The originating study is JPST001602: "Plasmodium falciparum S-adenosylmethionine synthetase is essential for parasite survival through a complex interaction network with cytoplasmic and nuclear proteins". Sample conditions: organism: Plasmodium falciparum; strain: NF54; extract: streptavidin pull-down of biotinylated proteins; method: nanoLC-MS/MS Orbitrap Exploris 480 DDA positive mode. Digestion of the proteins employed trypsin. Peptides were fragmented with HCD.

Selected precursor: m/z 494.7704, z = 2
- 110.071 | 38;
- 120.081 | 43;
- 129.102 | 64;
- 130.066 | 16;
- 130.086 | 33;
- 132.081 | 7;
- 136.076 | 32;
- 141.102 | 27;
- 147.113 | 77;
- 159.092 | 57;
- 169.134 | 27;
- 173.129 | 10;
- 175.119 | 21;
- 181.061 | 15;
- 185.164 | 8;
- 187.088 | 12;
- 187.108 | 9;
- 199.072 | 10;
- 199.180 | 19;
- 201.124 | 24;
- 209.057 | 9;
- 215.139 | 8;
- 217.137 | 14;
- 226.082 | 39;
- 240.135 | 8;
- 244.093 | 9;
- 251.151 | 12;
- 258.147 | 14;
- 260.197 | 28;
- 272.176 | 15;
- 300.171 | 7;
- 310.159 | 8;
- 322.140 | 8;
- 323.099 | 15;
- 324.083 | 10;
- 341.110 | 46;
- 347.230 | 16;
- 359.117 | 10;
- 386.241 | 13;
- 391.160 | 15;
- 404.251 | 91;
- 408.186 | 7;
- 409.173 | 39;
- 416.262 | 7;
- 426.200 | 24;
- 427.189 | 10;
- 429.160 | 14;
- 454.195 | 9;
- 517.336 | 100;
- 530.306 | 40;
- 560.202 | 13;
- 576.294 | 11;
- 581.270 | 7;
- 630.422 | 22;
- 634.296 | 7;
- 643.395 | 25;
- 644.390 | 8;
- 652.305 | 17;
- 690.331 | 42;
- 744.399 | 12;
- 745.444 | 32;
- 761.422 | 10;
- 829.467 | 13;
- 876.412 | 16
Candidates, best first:
1. ENDIIGSLK [firm]
Modifications: none
Calculated monoisotopic mass: 987.5237 Da
Intensity explained: 43%
Cleavages seen: 7 of 8
Order taken from the database: E1-N2
Identified fragments: 129.102 = y1-H2O, 130.086 = y1-NH3, 147.113 = y1, 226.082 = b2-H2O, 240.135 = int IGS-H2O, 244.093 = b2, 258.147 = int IGS, 260.197 = y2, 341.110 = b3-H2O, 347.230 = y3, 359.117 = b3, 386.241 = y4-H2O, 404.251 = y4, 454.195 = b4-H2O, 517.336 = y5, 630.422 = y6, 745.444 = y7